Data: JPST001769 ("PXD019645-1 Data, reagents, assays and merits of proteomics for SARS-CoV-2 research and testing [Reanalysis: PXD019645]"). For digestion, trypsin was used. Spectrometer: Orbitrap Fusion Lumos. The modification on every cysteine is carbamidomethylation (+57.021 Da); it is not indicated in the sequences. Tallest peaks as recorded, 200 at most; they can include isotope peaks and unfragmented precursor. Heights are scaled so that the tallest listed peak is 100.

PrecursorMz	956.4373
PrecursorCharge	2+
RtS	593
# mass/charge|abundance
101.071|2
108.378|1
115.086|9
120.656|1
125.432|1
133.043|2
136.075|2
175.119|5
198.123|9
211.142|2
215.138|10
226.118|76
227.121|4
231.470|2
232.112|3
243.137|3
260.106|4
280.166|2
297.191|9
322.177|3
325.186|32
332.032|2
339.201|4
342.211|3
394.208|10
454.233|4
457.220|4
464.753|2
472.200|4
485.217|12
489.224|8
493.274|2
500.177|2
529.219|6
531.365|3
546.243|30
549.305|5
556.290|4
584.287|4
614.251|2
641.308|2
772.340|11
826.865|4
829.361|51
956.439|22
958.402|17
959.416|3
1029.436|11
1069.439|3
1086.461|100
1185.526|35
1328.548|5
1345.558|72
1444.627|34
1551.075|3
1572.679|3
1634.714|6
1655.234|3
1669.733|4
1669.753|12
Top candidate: ELPQVCVGAEGPEGPGCR
ID confidence: confident, 99%
Modifications: only the fixed ones; Calculated monoisotopic mass: 1910.8615 Da; Precursor mass error: -0.8 ppm; Matched intensity: 86%; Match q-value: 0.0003; Observed mass: 1910.860 Da; Residues whose order the peaks leave open: E1-L2, P12-E13, P15-C17
Peak labels: 101.071 imm Q, 133.043 imm C(cam), 175.119 y1+, 198.123 int PQ-CO, 211.142 int LP, 215.138 a2+, 226.118 int PQ, 227.121 int PQ M+1, 232.112 int VC-CO, 243.137 b2+, 260.106 int VC, 322.177 b3-H2O+, 325.186 int PQV, 339.201 int LPQ, 472.200 y4-NH3+, 485.217 int PQVC, 489.224 y4+, 529.219 y5-NH3+, 546.243 y5+, 549.305 b5-H2O+, 584.287 int PQVCV, 641.308 int PQVCVG, 772.340 y7+, 826.865 y16-NH3++, 829.361 y8+, 956.439 prec++, 958.402 y9+, 1029.436 y10+, 1069.439 y11-NH3+, 1086.461 y11+, 1185.526 y12+, 1345.558 y13+, 1444.627 y14+, 1572.679 y15+, 1669.733 y16+